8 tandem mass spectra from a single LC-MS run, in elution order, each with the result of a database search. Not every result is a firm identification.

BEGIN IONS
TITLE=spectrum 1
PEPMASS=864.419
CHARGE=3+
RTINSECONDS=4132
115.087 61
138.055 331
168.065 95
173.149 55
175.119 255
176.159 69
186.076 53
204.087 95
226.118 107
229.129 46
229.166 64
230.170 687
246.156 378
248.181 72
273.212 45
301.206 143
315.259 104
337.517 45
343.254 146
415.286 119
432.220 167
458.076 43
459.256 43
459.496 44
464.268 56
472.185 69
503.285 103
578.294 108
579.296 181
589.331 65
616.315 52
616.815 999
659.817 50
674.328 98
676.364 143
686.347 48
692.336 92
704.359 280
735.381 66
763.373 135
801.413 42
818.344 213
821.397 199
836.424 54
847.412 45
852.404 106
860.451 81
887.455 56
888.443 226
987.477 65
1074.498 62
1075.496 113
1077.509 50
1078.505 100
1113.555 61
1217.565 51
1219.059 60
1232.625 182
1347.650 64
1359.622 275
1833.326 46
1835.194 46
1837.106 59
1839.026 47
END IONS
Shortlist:
  [+229.1629]-LC[+57.0215]NSPSPQMN[+0.9840]GK[+229.1629]PC[+57.0215]EGEAR | 99%
Modified residues: a TMT 6/10/11-plex tag on the N-terminus, carbamidomethylation on C2, deamidation on N10, a TMT 6/10/11-plex tag on K12 and carbamidomethylation on C14
Explained peaks: 175.119 [y(1) +R], 246.156 [y(2) +A], 432.220 [y(4) +GE], 818.344 [y(7) +PC[+57.0215]E], 1232.625 [y(9) +GK[+229.1629]], 616.815 [y(9)^2+], 1347.650 [y(10) +N[+0.9840]], 674.328 [y(10)^2+], 852.404 [y(13)^2+ +PQM], 343.254 [b(1) +[+229.1629]-L], 503.285 [b(2) +C[+57.0215]], 704.359 [b(4) +NS], 801.413 [b(5) +P], 888.443 [b(6) +S], 1113.555 [b(8) +PQ], 1359.622 [b(10) +MN[+0.9840]], 887.455 [b(12)^2+ +GK[+229.1629]], 229.129 [y(2)-17], 579.296 [y(8)-18^2+], 686.347 [b(4)-18], 315.259 [a(1)], 589.331 [a(3)], 676.364 [a(4)], 860.451 [a(6)], 226.118 [internal PQ], 415.286 [internal GK[+229.1629]], 472.185 [internal PQMN[+0.9840]], 230.170 [intact tag]

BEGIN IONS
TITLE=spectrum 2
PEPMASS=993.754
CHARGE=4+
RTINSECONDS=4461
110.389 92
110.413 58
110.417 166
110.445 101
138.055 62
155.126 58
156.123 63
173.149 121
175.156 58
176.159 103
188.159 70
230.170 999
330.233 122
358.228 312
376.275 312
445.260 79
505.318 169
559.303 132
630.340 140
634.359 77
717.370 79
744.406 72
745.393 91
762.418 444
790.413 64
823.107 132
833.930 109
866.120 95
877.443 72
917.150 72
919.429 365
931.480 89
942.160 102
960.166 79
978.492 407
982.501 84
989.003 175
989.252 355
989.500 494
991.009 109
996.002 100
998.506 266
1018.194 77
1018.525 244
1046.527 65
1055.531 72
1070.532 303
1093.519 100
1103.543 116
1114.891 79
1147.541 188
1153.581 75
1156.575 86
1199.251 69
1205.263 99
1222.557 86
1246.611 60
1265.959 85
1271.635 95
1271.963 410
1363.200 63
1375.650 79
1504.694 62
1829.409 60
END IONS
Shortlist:
  [+229.1629]-QSNASSDVEVEEK[+229.1629]ETNVSK[+229.1629]EDTDQEEK[+229.1629] as its M+1 isotope | 99%
Modified residues: a TMT 6/10/11-plex tag on the N-terminus, a TMT 6/10/11-plex tag on K13, a TMT 6/10/11-plex tag on K19 and a TMT 6/10/11-plex tag on K27
Explained peaks: 376.275 [y(1) +K[+229.1629]], 505.318 [y(2) +E], 634.359 [y(3) +E], 762.418 [y(4) +Q], 877.443 [y(5) +D], 978.492 [y(6) +T], 1093.519 [y(7) +D], 1222.557 [y(8) +E], 790.413 [y(9)^2+ +K[+229.1629]], 833.930 [y(10)^2+ +S], 991.009 [y(13)^2+ +TNV], 1055.531 [y(14)^2+ +E], 823.107 [y(15)^3+ +K[+229.1629]], 866.120 [y(16)^3+ +E], 1363.200 [y(17)^2+ +E], 942.160 [y(18)^3+ +V], 1018.194 [y(20)^3+ +VE], 1205.263 [y(26)^3+], 358.228 [b(1) +[+229.1629]-Q], 445.260 [b(2) +S], 559.303 [b(3) +N], 630.340 [b(4) +A], 717.370 [b(5) +S], 919.429 [b(7) +SD], 1147.541 [b(9) +VE], 1246.611 [b(10) +V], 1375.650 [b(11) +E], 1504.694 [b(12) +E], 931.480 [b(13)^2+ +K[+229.1629]], 996.002 [b(14)^2+ +E], 1046.527 [b(15)^2+ +T], 1103.543 [b(16)^2+ +N], 917.150 [b(19)^3+ +VSK[+229.1629]], 960.166 [b(20)^3+ +E], 998.506 [b(21)^3+ +D], 1070.532 [b(23)^3+ +TD], 1199.251 [b(26)^3+ +QEE], 744.406 [y(4)-18], 745.393 [y(4)-17], 982.501 [y(13)-17^2+], 330.233 [a(1)], 989.003 [prec-18^4+], 989.252 [prec-17^4+], 230.170 [intact tag], 989.500 [prec-17^4+ iso1], 1018.525 [y(20)^3+ iso1]

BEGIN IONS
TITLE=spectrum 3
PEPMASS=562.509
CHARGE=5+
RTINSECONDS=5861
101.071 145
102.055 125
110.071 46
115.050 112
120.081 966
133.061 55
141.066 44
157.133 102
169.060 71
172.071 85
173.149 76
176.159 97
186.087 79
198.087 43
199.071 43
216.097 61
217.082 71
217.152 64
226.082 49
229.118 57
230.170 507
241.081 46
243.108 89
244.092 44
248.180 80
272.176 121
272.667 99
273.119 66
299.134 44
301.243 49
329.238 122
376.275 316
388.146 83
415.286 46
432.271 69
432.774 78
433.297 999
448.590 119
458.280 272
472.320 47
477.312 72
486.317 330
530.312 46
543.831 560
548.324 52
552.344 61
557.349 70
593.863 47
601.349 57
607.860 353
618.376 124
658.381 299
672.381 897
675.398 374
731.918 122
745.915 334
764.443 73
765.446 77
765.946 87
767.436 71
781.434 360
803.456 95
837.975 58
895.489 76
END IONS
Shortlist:
  [+229.1629]-VEVGK[+229.1629]DQEFAIDTNGAGGQGK[+229.1629] as its M+1 isotope | 95%
Modified residues: a TMT 6/10/11-plex tag on the N-terminus, a TMT 6/10/11-plex tag on K5 and a TMT 6/10/11-plex tag on K21
Explained peaks: 376.275 [y(1) +K[+229.1629]], 433.297 [y(2) +G], 217.152 [y(2)^2+], 618.376 [y(4) +GQ], 675.398 [y(5) +G], 803.456 [y(7) +GA], 329.238 [b(1) +[+229.1629]-V], 458.280 [b(2) +E], 557.349 [b(3) +V], 486.317 [b(5)^2+ +GK[+229.1629]], 543.831 [b(6)^2+ +D], 607.860 [b(7)^2+ +Q], 672.381 [b(8)^2+ +E], 745.915 [b(9)^2+ +F], 781.434 [b(10)^2+ +A], 837.975 [b(11)^2+ +I], 895.489 [b(12)^2+ +D], 415.286 [y(2)-18], 272.667 [y(3)-17^2+], 601.349 [y(4)-17], 477.312 [b(5)-18^2+], 301.243 [a(1)], 115.050 [internal GG], 172.071 [internal NG], 186.087 [internal GQ], 198.087 [internal TN-18], 199.071 [internal DT-18], 216.097 [internal TN], 217.082 [internal DT], 229.118 [internal EV], 243.108 [internal NGA], 244.092 [internal DQ], 273.119 [internal TNG], 388.146 [internal DTNG], 530.312 [internal GK[+229.1629]D], 101.071 [Imm-Q], 102.055 [Imm-E], 120.081 [Imm-F], 230.170 [intact tag]

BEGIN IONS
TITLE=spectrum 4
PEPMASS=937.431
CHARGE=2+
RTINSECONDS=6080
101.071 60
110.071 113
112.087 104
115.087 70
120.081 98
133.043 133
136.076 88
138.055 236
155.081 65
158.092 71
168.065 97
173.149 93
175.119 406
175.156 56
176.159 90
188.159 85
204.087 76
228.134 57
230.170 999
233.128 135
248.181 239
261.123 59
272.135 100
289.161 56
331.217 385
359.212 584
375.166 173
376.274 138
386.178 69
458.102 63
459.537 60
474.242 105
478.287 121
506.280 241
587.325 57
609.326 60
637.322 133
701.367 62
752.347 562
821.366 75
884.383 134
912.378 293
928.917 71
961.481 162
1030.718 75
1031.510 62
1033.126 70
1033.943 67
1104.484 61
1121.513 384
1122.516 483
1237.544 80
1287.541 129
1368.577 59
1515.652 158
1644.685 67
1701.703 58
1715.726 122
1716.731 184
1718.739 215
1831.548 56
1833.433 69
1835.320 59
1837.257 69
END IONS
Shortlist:
  [+229.1629]-EFMDC[+57.0215]PYNLANNR as its M+1 isotope | 99%
Modified residues: a TMT 6/10/11-plex tag on the N-terminus and carbamidomethylation on C5
Explained peaks: 175.119 [y(1) +R], 289.161 [y(2) +N], 474.242 [y(4) +AN], 587.325 [y(5) +L], 701.367 [y(6) +N], 961.481 [y(8) +PY], 1121.513 [y(9) +C[+57.0215]], 359.212 [b(1) +[+229.1629]-E], 506.280 [b(2) +F], 637.322 [b(3) +M], 752.347 [b(4) +D], 912.378 [b(5) +C[+57.0215]], 158.092 [y(1)-17], 272.135 [y(2)-17], 386.178 [y(3)-17], 1104.484 [y(9)-17], 331.217 [a(1)], 478.287 [a(2)], 609.326 [a(3)], 884.383 [a(5)], 228.134 [internal NL], 233.128 [internal PY-28], 261.123 [internal PY], 375.166 [internal PYN], 112.087 [Imm-R-17], 120.081 [Imm-F], 133.043 [Imm-C(cam)], 136.076 [Imm-Y], 230.170 [intact tag], 1122.516 [y(9) iso1]

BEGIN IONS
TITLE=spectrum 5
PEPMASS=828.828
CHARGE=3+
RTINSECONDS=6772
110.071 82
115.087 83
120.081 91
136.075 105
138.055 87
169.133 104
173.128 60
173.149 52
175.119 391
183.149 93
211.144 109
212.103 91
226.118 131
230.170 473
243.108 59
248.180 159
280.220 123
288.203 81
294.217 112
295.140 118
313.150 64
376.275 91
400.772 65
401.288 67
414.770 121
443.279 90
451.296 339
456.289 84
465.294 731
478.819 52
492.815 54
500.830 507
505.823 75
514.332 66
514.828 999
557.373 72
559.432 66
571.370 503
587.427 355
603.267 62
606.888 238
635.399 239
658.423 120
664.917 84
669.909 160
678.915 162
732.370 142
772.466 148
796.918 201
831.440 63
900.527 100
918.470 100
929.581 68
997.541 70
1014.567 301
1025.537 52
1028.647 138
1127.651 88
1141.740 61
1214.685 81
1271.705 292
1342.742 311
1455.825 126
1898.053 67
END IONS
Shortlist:
  [+229.1629]-K[+229.1629]PGSTVIAGSINQNGSLLIR as its M+1 isotope | 99%
Modified residues: a TMT 6/10/11-plex tag on the N-terminus and a TMT 6/10/11-plex tag on K1
Explained peaks: 175.119 [y(1) +R], 288.203 [y(2) +I], 401.288 [y(3) +L], 658.423 [y(6) +GSL], 772.466 [y(7) +N], 900.527 [y(8) +Q], 1014.567 [y(9) +N], 1127.651 [y(10) +I], 1214.685 [y(11) +S], 1271.705 [y(12) +G], 1342.742 [y(13) +A], 1455.825 [y(14) +I], 587.427 [b(1) +[+229.1629]-K[+229.1629]], 294.217 [b(1)^2+], 414.770 [b(4)^2+ +PGS], 929.581 [b(5) +T], 465.294 [b(5)^2+], 1028.647 [b(6) +V], 514.828 [b(6)^2+], 1141.740 [b(7) +I], 571.370 [b(7)^2+], 606.888 [b(8)^2+ +A], 635.399 [b(9)^2+ +G], 678.915 [b(10)^2+ +S], 997.541 [y(9)-17], 456.289 [b(5)-18^2+], 505.823 [b(6)-18^2+], 669.909 [b(10)-18^2+], 559.432 [a(1)], 243.108 [internal NQ], 230.170 [intact tag]

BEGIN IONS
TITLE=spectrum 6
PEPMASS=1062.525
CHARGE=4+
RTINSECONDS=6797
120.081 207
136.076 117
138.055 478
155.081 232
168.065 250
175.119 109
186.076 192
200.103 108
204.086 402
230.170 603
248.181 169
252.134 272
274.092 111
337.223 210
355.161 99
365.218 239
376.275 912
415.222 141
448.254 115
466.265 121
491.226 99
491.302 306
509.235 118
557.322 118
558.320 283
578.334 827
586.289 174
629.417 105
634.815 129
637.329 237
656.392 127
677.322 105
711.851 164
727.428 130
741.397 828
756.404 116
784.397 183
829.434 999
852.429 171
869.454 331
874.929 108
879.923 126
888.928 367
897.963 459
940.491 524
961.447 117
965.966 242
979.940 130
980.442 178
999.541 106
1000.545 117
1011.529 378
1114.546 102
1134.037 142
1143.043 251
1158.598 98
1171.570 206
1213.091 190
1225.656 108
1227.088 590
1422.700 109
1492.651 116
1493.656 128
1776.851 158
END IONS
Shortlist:
  [+229.1629]-GRDGVDGPMGPPGPP[+15.9949]GSPGPP[+15.9949]GSPAPPGLTGNFAAQYSDK[+229.1629] | 30%
  anything else | 70%
Explained peaks: 376.275 [y(1) +K[+229.1629]], 491.302 [y(2) +D], 578.334 [y(3) +S], 741.397 [y(4) +Y], 869.454 [y(5) +Q], 940.491 [y(6) +A], 1011.529 [y(7) +A], 1158.598 [y(8) +F], 897.963 [y(15)^2+], 558.320 [b(3) +[+229.1629]-GRD], 829.434 [b(6) +GVD], 415.222 [b(6)^2+], 1114.546 [b(9) +GPM], 1171.570 [b(10) +G], 586.289 [b(10)^2+], 634.815 [b(11)^2+ +P], 1422.700 [b(13) +PG], 711.851 [b(13)^2+], 1776.851 [b(17)], 888.928 [b(17)^2+], 965.966 [b(19)^2+ +PG], 1143.043 [b(23)^2+], 1227.088 [b(25)^2+ +PA], 852.429 [y(5)-17], 879.923 [b(17)-18^2+], 1134.037 [b(23)-18^2+], 155.081 [internal GP], 200.103 [internal AQ], 252.134 [internal GPP], 355.161 [internal PP[+15.9949]GS], 365.218 [internal PPGL], 466.265 [internal PPGLT], 509.235 [internal PGPP[+15.9949]GS], 120.081 [Imm-F], 136.076 [Imm-Y], 230.170 [intact tag]

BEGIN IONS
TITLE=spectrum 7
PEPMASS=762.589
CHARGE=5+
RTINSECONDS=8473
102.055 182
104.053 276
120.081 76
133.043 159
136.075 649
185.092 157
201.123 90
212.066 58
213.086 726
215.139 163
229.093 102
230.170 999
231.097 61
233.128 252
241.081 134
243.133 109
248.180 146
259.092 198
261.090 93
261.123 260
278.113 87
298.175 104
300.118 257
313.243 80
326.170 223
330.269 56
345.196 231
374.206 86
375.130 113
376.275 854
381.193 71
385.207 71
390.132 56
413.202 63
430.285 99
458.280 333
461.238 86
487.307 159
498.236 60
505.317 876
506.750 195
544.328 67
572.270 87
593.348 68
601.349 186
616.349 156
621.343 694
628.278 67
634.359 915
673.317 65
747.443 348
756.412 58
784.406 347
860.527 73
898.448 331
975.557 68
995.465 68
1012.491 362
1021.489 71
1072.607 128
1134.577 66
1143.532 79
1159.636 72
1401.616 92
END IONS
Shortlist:
  [+229.1629]-DIYYNNMEEIC[+57.0215]GGEK[+229.1629]PYLSPDILEEK[+229.1629] as its M+2 isotope | 99%
Modified residues: a TMT 6/10/11-plex tag on the N-terminus, carbamidomethylation on C11, a TMT 6/10/11-plex tag on K15 and a TMT 6/10/11-plex tag on K26
Explained peaks: 376.275 [y(1) +K[+229.1629]], 505.317 [y(2) +E], 634.359 [y(3) +E], 747.443 [y(4) +L], 860.527 [y(5) +I], 975.557 [y(6) +D], 1072.607 [y(7) +P], 1159.636 [y(8) +S], 345.196 [b(1) +[+229.1629]-D], 458.280 [b(2) +I], 621.343 [b(3) +Y], 784.406 [b(4) +Y], 898.448 [b(5) +N], 1012.491 [b(6) +N], 1143.532 [b(7) +M], 1401.616 [b(9) +EE], 487.307 [y(2)-18], 616.349 [y(3)-18], 995.465 [b(6)-17], 430.285 [a(2)], 593.348 [a(3)], 756.412 [a(4)], 185.092 [internal SP], 201.123 [internal LS], 213.086 [internal PD], 215.139 [internal EI-28], 229.093 [internal NN], 231.097 [internal EE-28], 233.128 [internal PY-28], 241.081 [internal EE-18], 243.133 [internal EI], 259.092 [internal EE], 261.090 [internal ME], 261.123 [internal PY], 278.113 [internal YN], 298.175 [internal LSP], 300.118 [internal SPD], 326.170 [internal PDI], 374.206 [internal PYL], 375.130 [internal NME], 390.132 [internal MEE], 413.202 [internal LSPD], 461.238 [internal PYLS], 544.328 [internal GEK[+229.1629]], 601.349 [internal GGEK[+229.1629]], 673.317 [internal PYLSPD], 102.055 [Imm-E], 104.053 [Imm-M], 133.043 [Imm-C(cam)], 136.075 [Imm-Y], 230.170 [intact tag]

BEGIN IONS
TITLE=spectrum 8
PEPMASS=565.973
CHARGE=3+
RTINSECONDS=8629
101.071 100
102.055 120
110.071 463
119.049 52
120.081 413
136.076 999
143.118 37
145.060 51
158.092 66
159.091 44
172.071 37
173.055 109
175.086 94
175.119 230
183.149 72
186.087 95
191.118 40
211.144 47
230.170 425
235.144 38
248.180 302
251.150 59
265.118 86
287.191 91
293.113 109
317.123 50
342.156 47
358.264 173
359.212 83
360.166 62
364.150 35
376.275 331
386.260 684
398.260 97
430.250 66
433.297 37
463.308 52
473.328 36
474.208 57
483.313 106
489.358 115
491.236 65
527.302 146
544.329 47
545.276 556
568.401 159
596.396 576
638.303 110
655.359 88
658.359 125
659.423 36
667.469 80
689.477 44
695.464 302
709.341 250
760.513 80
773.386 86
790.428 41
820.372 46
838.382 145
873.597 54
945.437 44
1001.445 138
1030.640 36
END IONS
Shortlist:
  [+229.1629]-GVPLVYEAFNW[+15.9949]R | 75%
  anything else | 25%
Explained peaks: 175.119 [y(1) +R], 491.236 [y(3) +NW[+15.9949]], 638.303 [y(4) +F], 709.341 [y(5) +A], 838.382 [y(6) +E], 1001.445 [y(7) +Y], 287.191 [b(1) +[+229.1629]-G], 386.260 [b(2) +V], 483.313 [b(3) +P], 596.396 [b(4) +L], 695.464 [b(5) +V], 158.092 [y(1)-17], 360.166 [y(2)-17], 474.208 [y(3)-17], 820.372 [y(6)-18], 358.264 [a(2)], 568.401 [a(4)], 667.469 [a(5)], 183.149 [internal PL-28], 211.144 [internal PL], 265.118 [internal YE-28], 293.113 [internal YE], 317.123 [internal NW[+15.9949]], 364.150 [internal YEA], 102.055 [Imm-E], 120.081 [Imm-F], 136.076 [Imm-Y], 159.091 [Imm-W], 230.170 [intact tag]

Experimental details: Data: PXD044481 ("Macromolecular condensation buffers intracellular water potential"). The sample is from Mus musculus. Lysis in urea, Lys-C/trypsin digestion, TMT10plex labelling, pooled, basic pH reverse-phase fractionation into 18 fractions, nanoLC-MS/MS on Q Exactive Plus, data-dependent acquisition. The sample: material: primary lung fibroblasts; tmt channels: control, hypoosmotic, hyperosmotic, low temperature, high temperature (duplicates) mixed in one run. The proteins were cleaved with trypsin. Precursor fragmentation: HCD.